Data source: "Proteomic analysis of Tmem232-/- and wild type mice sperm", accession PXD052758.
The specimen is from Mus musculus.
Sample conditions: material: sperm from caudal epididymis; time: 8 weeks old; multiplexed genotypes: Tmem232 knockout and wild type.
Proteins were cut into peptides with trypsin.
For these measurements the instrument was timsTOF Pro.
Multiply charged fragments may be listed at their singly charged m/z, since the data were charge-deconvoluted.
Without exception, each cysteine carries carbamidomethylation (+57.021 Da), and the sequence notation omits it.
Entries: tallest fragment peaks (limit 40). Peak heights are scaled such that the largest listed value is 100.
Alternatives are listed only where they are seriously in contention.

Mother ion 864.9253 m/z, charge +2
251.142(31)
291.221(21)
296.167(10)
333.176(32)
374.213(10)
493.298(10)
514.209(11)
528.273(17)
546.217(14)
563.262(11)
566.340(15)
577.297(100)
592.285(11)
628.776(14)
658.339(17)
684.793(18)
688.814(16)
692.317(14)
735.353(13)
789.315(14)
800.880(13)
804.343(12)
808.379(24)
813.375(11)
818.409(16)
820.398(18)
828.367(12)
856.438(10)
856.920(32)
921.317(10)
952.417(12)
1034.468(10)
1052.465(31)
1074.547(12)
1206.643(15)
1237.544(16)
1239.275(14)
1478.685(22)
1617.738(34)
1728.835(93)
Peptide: LHLQGQTMQDPFGEK (0.99)
Chemical formula: C75H117N21O24S | Calculated monoisotopic mass: 1727.8301 Da | Intensity explained: 42% | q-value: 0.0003 | Protein: Ubiquitin-conjugating enzyme E2 Z (Ube2z, Q3UE37) | Position in protein: 292-306 | Precursor neutral mass: 1727.836 Da
Assigned peaks: 333.176 [y3] | 577.297 [y5] | 692.317 [y6] | 1052.465 [y9] | 1237.544 [y11] | 1478.685 [y13] | 808.379 [y14++] | 1034.468 [y9-H2O] | 1728.835 [p]